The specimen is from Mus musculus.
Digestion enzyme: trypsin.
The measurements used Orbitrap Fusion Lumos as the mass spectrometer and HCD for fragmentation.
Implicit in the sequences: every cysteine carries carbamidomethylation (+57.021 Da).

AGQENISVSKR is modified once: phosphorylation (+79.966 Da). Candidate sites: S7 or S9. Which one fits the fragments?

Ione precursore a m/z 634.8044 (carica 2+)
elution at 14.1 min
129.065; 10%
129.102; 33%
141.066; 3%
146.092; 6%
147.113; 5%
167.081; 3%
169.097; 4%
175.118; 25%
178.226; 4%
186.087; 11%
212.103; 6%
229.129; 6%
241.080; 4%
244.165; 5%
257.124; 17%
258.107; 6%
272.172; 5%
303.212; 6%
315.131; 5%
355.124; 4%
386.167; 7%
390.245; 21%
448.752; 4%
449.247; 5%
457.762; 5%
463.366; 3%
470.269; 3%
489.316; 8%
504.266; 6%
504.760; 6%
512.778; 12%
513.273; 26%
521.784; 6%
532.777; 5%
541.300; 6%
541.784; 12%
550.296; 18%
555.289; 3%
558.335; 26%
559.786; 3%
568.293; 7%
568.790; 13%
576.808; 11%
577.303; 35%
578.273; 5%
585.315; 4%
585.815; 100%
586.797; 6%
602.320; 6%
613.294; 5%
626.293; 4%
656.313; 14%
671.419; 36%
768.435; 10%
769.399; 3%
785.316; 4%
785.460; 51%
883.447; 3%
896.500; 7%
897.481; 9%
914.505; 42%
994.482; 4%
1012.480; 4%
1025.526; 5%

y3+ at 390.245 and y4+ at 489.316 can be explained by S7 but not by S9. The residue carrying it is S7: AGQENIS[+79.9663]VSKR.

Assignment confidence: secure, 99%
Ions assigned:
175.118 y1+ +R
303.212 y2+ +K
390.245 y3+ +S
489.316 y4+ +V
656.313 y5+ +S[+79.9663]
769.399 y6+ +I
883.447 y7+ +N
1012.480 y8+ +E
129.065 b2+ +AG
257.124 b3+ +Q
386.167 b4+ +E
613.294 b6+ +NI
558.335 y5-H3PO4+
671.419 y6-H3PO4+
785.460 y7-H3PO4+
914.505 y8-H3PO4+
994.482 y8-H2O+
457.762 y8-H3PO4++
521.784 y9-H3PO4++
550.296 y10-H3PO4++
229.129 a3+
585.815 prec-H3PO4++
626.293 prec-NH3++
186.087 internal GQ
258.107 internal QE
315.131 internal GQE